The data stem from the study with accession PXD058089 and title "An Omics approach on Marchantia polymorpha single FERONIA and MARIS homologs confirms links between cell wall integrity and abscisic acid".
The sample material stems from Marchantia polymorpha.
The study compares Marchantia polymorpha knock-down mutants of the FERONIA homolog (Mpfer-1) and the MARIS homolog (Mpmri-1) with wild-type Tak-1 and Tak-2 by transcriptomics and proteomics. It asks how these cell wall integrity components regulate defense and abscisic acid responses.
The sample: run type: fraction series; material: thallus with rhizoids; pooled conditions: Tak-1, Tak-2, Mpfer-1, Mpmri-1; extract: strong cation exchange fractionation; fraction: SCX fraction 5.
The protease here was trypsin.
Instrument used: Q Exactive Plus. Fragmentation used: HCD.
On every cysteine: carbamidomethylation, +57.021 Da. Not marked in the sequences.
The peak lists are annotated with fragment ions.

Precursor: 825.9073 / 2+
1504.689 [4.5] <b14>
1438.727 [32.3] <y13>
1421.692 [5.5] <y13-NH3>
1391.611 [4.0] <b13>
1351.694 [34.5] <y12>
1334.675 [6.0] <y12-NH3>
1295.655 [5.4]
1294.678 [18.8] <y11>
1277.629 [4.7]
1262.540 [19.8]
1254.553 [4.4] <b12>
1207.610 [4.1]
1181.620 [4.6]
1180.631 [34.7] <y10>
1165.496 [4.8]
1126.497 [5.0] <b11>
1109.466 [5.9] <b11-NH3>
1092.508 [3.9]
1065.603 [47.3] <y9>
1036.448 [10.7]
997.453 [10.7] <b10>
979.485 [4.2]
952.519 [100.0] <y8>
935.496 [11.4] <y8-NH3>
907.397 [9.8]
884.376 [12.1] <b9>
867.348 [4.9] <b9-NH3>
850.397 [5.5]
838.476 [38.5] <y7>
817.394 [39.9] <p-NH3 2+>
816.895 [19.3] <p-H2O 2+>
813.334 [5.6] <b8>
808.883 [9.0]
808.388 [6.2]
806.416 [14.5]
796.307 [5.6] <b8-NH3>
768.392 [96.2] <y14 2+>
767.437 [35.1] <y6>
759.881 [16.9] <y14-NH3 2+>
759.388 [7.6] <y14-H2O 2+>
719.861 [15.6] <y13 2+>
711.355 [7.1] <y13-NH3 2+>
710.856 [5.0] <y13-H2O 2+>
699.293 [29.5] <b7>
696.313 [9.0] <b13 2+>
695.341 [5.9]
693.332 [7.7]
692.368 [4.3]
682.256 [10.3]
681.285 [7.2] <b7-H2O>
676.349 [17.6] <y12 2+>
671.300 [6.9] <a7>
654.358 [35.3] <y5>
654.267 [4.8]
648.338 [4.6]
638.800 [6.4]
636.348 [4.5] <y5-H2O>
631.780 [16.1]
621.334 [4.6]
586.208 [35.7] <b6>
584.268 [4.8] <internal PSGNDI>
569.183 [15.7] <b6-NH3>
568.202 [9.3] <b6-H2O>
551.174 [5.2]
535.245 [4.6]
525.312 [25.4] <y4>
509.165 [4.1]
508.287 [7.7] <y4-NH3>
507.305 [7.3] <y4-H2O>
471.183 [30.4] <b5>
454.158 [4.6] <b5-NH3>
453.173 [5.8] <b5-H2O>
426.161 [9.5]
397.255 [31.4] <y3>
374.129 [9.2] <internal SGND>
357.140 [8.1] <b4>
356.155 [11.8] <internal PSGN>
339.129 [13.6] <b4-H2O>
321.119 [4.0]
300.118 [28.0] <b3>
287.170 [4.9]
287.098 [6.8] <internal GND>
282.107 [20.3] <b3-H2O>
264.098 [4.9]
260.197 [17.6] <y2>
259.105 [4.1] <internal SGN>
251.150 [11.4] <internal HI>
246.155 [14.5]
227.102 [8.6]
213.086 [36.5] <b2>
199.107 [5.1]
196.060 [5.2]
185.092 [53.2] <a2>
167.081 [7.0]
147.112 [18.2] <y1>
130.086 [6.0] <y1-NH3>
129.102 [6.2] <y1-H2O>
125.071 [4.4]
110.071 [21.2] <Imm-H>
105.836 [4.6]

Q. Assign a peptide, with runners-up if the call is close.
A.
- DPSGNDINALEQHIK (confidence 0.99)
Probable second peptide in the scan: QCNLDKDVELPEEGSDLSSDAR [z=3] - y2 246.155, y5 535.245, y10 1036.448, y11 1165.496, y12 1262.540